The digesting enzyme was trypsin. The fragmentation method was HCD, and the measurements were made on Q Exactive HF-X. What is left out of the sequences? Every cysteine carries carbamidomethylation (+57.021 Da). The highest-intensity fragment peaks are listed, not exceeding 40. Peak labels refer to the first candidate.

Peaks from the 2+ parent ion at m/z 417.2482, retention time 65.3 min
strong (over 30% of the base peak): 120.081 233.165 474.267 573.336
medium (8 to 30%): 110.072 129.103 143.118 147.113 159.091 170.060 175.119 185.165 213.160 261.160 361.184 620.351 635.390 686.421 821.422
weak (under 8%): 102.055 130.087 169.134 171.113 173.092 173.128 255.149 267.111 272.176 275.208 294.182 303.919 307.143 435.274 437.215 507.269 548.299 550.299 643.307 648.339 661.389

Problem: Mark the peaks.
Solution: 102.055 E immonium, 120.081 F immonium, 143.118 int. GL-CO, 171.113 int. GL, 175.119 y1, 185.165 int. IV-CO, 213.160 int. IV, 233.165 a2, 261.160 b2, 474.267 y4, 573.336 y5, 686.421 y6

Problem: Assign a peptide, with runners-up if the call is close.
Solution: FIVEGLR
Match probability: 98%